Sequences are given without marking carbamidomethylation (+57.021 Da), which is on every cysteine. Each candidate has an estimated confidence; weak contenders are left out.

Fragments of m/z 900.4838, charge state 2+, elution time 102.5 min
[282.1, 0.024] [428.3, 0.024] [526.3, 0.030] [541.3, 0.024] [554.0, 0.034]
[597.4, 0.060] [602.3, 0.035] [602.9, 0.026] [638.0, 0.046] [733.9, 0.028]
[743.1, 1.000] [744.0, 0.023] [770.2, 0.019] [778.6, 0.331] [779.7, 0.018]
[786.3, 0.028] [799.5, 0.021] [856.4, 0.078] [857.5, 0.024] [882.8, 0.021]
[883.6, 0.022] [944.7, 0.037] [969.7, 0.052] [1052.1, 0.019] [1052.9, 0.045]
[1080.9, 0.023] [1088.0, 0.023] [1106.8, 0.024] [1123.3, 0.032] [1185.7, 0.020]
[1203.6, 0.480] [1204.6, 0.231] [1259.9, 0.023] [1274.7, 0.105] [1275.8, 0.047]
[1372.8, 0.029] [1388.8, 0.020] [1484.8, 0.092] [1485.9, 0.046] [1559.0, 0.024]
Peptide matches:
1) MLAPIAPHIGEELWSK[Label:13C(6)15N(2)]	99%
Modified residues: a heavy SILAC label on K16
Theoretical neutral mass: 1798.9531 Da
Matched intensity: 90%
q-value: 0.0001
Source protein: Leucine--tRNA ligase (leuS, A6QHU1)
Measured neutral mass: 1798.953 Da
Ions assigned: y13++ at 743.1, y10 at 1203.6, y14++ at 778.6, y10 isotope at 1204.6, y11 at 1274.7, y13 at 1484.8, y7 at 856.4, b6 at 597.4, y8 at 969.7, y11 isotope at 1275.8, y11++ at 638.0, y13 isotope at 1485.9, b9 at 944.7, y10++ at 602.3, y9++ at 554.0, b5 at 526.3, b13 at 1372.8, y13-H2O++ at 733.9, b14 at 1559.0, y4 at 541.3, y7 isotope at 857.5, y3 at 428.3, y9 at 1106.8, b12 at 1259.9, y6 at 799.5, y10-H2O at 1185.7

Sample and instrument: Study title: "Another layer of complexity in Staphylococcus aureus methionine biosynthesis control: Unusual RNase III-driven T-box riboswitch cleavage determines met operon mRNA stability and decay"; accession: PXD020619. The sample under study is from Staphylococcus aureus subsp. aureus str. Newman. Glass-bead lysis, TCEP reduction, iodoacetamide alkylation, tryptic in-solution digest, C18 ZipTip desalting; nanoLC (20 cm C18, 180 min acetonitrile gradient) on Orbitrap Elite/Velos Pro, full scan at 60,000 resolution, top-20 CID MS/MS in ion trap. The enzyme used for digestion was trypsin. Dissociation method: CID. The fragment scans are low resolution (about ±0.5 m/z).